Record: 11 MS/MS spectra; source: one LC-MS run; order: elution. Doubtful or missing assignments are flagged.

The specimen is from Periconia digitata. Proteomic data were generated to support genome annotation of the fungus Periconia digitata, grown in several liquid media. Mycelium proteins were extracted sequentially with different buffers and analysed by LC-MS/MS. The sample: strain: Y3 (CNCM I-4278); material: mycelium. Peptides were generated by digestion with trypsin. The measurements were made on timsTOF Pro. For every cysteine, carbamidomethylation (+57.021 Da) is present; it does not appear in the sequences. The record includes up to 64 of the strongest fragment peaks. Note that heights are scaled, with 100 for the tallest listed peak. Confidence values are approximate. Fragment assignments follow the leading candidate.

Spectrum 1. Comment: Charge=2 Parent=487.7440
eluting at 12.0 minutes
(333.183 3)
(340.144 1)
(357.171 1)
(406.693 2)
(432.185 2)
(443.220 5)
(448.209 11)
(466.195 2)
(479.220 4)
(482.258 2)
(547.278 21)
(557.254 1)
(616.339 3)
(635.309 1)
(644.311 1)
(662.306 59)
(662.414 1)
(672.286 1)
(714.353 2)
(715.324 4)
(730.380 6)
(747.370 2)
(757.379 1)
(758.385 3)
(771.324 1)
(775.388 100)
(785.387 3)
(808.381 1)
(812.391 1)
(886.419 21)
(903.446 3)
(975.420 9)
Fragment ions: y3 at 333.183; y4 at 448.209; y5 at 547.278; y6 at 662.306; y7 at 775.388; y8 at 903.446; y7-H2O at 757.379; y8-NH3 at 886.419; y8-H2O^2+ at 443.220; int(QID) at 357.171
Plausible peptides:
1. AQIDVDTGR (confidence 99%)

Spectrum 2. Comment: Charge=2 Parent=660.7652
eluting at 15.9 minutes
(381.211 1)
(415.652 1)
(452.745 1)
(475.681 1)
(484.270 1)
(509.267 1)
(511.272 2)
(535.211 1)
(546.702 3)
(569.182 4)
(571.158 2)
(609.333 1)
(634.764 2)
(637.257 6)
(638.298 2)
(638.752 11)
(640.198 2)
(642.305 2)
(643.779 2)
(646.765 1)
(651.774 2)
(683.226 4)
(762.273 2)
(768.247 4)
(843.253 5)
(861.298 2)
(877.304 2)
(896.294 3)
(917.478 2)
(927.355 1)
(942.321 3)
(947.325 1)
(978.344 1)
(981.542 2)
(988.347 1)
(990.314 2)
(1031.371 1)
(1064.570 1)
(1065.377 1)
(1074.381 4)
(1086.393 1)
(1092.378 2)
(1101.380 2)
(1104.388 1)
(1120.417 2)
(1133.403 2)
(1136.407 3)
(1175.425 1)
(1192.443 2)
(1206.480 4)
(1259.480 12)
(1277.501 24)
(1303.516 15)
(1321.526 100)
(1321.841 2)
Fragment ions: y3 at 381.211; y4 at 509.267; y7 at 877.304; y10 at 1136.407; b7 at 683.226; y9-H2O at 1031.371; precursor-H2O^2+ at 651.774
Plausible peptides:
1. AISTADAEQYAK + an iron(III) ion in place of three protons (+52.911 Da) (site open) (confidence 40%)

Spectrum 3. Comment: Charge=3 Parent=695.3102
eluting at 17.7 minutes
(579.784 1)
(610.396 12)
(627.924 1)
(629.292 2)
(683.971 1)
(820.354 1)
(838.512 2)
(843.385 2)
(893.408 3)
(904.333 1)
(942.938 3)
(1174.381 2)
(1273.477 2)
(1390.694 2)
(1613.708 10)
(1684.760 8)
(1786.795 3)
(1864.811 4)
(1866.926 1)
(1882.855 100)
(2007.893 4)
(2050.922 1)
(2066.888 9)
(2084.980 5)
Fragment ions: y5 at 610.396; y7 at 838.512; y14 at 1613.708; y15 at 1684.760; y16^2+ at 893.408; y17 at 1882.855
Plausible peptides:
1. SNPTAGDDEDEDEVPLRPK (confidence 90%)

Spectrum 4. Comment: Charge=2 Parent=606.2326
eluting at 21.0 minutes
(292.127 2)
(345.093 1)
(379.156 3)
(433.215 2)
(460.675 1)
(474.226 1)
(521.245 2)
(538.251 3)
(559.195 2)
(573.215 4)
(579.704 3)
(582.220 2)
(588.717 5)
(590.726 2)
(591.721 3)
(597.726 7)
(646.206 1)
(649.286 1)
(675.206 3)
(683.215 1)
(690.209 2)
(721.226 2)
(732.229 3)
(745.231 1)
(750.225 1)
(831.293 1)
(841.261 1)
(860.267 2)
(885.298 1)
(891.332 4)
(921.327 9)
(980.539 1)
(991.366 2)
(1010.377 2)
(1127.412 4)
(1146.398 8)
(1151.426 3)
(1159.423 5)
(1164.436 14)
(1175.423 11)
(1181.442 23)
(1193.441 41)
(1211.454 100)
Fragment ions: -
Plausible peptides: unknown

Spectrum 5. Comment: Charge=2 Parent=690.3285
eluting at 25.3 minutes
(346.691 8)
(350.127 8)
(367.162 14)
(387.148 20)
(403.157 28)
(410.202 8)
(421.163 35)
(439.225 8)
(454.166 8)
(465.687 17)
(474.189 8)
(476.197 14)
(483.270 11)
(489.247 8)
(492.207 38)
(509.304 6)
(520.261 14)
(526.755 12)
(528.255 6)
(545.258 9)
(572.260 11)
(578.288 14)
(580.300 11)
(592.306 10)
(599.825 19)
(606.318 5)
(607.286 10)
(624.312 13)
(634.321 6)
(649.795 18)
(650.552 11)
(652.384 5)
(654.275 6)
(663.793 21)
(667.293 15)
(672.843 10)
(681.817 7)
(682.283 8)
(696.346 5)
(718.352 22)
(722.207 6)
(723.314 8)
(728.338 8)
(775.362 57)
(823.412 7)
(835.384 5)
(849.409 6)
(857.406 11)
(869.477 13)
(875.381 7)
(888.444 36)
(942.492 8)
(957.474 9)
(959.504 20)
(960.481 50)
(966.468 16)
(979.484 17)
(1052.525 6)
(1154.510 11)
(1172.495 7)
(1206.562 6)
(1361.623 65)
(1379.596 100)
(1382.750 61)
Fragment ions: y4 at 489.247; y7 at 718.352; y8 at 775.362; y9 at 888.444; y10 at 959.504; b4 at 492.207; b3-H2O at 403.157; b4-H2O at 474.189; b12-H2O at 1206.562; precursor-NH3^2+ at 681.817
Plausible peptides:
1. EYQALGTAGGLYH (confidence 90%)

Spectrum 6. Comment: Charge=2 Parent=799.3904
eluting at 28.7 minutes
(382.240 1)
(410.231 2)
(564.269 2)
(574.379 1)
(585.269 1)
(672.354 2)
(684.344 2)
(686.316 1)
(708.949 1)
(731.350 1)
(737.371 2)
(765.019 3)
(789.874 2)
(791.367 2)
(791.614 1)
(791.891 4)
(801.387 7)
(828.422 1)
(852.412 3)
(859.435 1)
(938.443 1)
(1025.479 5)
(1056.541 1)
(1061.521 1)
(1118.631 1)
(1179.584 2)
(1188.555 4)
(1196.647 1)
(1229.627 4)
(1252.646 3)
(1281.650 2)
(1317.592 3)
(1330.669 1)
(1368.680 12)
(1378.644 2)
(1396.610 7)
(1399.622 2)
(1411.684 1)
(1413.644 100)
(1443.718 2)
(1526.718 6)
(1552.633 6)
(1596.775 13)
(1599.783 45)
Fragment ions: y6 at 737.371; y8 at 938.443; y9 at 1025.479; y10 at 1188.555; y12 at 1413.644; y13 at 1526.718; b4 at 410.231; y12-NH3 at 1396.610; a4 at 382.240
Plausible peptides:
1. ALPQYSSNFNAMVR (confidence 85%)

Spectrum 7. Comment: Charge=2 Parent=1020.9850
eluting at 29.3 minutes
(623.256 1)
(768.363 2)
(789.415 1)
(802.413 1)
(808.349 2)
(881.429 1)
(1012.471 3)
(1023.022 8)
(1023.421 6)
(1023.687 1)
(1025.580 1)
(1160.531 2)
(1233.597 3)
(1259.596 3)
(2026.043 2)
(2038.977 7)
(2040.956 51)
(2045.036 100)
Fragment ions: y12 at 1160.531; y13 at 1259.596; b8 at 881.429; precursor-NH3^2+ at 1012.471
Plausible peptides:
1. LEYYGGVVEGGDGAVAEEVK (confidence 60%)

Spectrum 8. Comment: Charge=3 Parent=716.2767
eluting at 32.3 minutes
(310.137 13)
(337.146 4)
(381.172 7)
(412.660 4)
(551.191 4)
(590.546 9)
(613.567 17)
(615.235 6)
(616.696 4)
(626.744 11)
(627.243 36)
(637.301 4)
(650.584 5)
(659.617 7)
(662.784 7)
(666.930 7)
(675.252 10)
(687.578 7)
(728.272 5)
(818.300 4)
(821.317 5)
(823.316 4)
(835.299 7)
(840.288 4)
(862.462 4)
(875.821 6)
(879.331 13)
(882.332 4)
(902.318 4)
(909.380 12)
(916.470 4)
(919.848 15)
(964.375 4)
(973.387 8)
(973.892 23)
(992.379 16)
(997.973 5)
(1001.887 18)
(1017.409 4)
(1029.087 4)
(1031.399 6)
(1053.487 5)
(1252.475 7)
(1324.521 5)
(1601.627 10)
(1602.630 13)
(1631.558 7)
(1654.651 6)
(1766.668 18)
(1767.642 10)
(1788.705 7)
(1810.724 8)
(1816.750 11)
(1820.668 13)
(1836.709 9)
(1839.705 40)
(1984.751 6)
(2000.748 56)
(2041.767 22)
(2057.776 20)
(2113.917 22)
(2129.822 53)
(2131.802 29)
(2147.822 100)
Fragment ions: -
Plausible peptides: unknown

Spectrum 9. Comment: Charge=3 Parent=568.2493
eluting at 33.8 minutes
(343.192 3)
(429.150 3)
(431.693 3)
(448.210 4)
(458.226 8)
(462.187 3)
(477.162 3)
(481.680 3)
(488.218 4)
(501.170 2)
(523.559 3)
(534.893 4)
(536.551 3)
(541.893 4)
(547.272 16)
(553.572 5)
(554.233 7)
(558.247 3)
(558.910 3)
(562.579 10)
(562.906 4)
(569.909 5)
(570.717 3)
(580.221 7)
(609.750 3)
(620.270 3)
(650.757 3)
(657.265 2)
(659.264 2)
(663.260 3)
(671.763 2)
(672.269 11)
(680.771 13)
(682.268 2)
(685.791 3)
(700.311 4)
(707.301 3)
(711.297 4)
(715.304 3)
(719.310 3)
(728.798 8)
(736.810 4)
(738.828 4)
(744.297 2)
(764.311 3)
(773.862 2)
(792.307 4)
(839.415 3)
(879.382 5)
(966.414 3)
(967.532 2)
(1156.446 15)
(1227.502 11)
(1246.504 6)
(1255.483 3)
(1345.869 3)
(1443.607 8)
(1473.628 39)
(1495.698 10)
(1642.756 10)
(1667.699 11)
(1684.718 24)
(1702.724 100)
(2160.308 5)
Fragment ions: -
Plausible peptides: no reliable match

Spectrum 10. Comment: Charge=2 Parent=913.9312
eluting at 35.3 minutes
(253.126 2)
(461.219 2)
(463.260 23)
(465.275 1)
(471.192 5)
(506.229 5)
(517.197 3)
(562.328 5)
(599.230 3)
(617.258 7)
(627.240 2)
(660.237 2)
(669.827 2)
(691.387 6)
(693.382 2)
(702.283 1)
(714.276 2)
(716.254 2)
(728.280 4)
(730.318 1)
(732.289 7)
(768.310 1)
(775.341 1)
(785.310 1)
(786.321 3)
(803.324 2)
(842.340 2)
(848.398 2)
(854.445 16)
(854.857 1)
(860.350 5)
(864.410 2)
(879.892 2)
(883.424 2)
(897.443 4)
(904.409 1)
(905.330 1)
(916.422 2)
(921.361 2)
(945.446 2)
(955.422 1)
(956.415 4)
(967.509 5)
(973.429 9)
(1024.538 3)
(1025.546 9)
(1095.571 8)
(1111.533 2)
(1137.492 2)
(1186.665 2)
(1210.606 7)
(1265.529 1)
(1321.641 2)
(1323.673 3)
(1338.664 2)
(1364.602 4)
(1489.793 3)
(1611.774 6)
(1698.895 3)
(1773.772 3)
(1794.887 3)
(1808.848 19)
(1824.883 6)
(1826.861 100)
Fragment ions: y2 at 253.126; y4 at 463.260; y5 at 562.328; y6 at 691.387; y7 at 854.445; y8 at 967.509; y9 at 1024.538; y10 at 1095.571; y11 at 1210.606; y12 at 1338.664; y12^2+ at 669.827; y14 at 1611.774; b5 at 617.258; b6 at 732.289; b7 at 803.324; b8 at 860.350; b9 at 973.429; b11 at 1265.529; b12 at 1364.602; y12-NH3 at 1321.641; b4-H2O at 471.192; b6-H2O at 714.276; b7-H2O at 785.310; b7-NH3 at 786.321; b8-H2O at 842.340; b9-H2O at 955.422; b9-NH3 at 956.415; precursor at 1826.861; int(SWQD) at 517.197
Plausible peptides:
1. SQSWQDAGIYEVPLPH (confidence 99%)

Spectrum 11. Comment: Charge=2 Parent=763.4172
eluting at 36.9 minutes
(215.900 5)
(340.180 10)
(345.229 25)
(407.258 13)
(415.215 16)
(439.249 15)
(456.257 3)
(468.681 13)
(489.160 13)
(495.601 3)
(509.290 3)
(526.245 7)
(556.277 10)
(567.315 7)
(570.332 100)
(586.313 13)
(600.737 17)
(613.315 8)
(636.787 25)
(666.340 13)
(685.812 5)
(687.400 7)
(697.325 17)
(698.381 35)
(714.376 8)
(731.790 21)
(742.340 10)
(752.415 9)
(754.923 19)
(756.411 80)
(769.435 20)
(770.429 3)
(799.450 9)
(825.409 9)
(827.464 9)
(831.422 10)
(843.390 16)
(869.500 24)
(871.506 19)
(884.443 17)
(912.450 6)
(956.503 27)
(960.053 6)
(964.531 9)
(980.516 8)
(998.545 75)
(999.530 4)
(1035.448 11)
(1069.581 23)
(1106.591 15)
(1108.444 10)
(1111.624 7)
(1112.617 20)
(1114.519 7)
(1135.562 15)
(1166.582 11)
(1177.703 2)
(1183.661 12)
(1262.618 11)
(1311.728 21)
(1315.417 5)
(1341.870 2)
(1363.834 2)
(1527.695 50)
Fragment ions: y3 at 345.229; y5 at 570.332; y6 at 756.411; y7 at 869.500; y8 at 998.545; y9 at 1111.624; y11 at 1311.728; b4 at 415.215; b7 at 770.429; b8 at 956.503; y4-NH3 at 456.257; y8-H2O at 980.516; b7-H2O at 752.415; precursor-NH3^2+ at 754.923
Plausible peptides:
1. LTEAIELWPQGLR (confidence 99%)